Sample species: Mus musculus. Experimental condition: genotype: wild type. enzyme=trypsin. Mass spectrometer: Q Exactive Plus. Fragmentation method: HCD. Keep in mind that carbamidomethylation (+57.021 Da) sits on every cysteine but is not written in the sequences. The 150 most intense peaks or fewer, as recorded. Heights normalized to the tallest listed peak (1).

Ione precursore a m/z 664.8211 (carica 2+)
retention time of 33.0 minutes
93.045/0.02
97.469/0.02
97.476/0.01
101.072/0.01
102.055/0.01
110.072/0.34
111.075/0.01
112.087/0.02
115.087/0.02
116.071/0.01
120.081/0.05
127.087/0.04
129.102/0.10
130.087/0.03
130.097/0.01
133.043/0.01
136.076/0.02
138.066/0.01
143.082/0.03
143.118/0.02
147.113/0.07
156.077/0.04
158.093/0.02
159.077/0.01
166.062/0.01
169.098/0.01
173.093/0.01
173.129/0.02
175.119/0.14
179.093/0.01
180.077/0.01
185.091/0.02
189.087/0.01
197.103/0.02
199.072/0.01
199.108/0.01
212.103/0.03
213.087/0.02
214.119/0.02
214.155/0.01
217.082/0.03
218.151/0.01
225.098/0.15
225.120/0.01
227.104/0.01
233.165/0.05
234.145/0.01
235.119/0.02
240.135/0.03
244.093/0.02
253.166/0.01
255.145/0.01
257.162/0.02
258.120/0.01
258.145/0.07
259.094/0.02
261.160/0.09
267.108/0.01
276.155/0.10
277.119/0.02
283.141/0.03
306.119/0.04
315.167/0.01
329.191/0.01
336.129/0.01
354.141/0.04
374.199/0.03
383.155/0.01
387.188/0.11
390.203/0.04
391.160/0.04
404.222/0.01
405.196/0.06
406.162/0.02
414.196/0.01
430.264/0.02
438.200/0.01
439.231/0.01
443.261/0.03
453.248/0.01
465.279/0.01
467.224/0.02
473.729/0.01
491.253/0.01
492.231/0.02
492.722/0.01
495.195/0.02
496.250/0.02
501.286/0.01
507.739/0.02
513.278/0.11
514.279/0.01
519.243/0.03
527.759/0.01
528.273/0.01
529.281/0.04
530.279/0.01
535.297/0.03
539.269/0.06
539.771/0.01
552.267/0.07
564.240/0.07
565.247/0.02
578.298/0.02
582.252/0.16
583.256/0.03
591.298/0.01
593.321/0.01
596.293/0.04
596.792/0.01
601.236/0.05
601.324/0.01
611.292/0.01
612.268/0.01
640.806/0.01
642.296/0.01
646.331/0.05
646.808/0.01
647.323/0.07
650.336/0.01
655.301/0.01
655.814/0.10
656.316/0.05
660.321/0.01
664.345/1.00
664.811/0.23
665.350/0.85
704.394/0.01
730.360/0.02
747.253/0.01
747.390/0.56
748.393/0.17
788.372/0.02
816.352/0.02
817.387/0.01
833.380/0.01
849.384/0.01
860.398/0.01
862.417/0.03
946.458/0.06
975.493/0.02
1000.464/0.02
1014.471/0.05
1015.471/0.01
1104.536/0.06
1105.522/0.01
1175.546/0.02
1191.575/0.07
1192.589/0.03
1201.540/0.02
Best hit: HSELDPHPSGPR (99%)
Mods: none | Elemental formula: C56H85N19O19 | Calculated monoisotopic mass: 1327.6269 Da | Intensity explained: 36% | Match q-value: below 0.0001 | Protein: Syntaphilin (Snph, Q80U23) | Measured neutral mass: 1327.628 Da
Interpreted peaks:
175.119  y1
329.191  y3
513.278  y5
650.336  y6
747.390  y7
374.199  y7 2+
862.417  y8
975.493  y9
1104.536  y10
1191.575  y11
596.293  y11 2+
225.098  b2
354.141  b3
467.224  b4
582.252  b5
158.093  y1-NH3
255.145  y2-NH3
496.250  y5-NH3
730.360  y7-NH3
336.129  b3-H2O
564.240  b5-H2O
197.103  a2
439.231  a4
655.814  precursor-H2O 2+
185.091  int PS
189.087  int SE-CO
199.072  int SE-H2O
213.087  int DP
217.082  int SE
235.119  int PH
102.055  imm E
110.072  imm H
112.087  imm R-NH3
111.075  imm H 13C
514.279  y5 13C
565.247  b5-H2O 13C
583.256  b5 13C
596.792  y11 2+ 13C
656.316  precursor-H2O 2+ 13C
748.393  y7 13C
1192.589  y11 13C